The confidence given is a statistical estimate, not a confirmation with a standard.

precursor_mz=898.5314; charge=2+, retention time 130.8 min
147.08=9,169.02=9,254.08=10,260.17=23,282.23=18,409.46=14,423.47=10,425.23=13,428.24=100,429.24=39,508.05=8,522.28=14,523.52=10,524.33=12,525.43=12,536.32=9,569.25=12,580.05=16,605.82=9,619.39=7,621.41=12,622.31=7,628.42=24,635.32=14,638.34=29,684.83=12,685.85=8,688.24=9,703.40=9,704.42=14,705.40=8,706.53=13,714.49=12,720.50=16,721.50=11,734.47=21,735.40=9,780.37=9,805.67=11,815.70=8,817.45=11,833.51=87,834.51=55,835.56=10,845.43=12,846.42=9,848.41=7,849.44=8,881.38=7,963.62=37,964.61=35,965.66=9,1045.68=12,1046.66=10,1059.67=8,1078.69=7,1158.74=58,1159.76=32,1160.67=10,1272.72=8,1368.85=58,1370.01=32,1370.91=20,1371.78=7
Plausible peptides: {"VPDVLPVLPDLPLPAIQ": "98%"}
Mods: none | Intensity explained: 61% | Backbone bonds with an ion: 9 of 16 | Protein's organism: Homo sapiens | Termini: one end was not made by the enzyme
Matched peaks: y(4) at 428.24, b(8) at 833.51, b(11) at 1158.74, b(13) at 1368.85, b(8) 13C at 834.51, y(4) 13C at 429.24, y(9) at 963.62, b(13) 13C at 1370.01, b(11) 13C at 1159.76, y(6) at 638.34, y(2) at 260.17, y(7)-NH3 at 734.47, b(7) at 720.50, b(10) at 1045.68, b(6) at 621.41, b(5) at 524.33, b(10) 13C at 1046.66, a(2) at 169.02, y(7)-NH3 13C at 735.40, b(7)-NH3 at 703.40, y(1) at 147.08, y(10)-NH3 at 1059.67, b(8)-H2O at 815.70, y(8)-NH3 at 849.44, y(12) at 1272.72, y(8)-H2O at 848.41

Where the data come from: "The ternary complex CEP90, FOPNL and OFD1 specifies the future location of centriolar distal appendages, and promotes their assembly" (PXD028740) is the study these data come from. The biological material was derived from Homo sapiens. The sample: strain: HEK293 Flp-In T-REx; material: centrosome-nucleus complexes; extract: streptavidin pull-down (BioID). The enzyme used for digestion was trypsin. Instrument: Orbitrap Fusion, CID. Fragment tolerance: 0.5 m/z.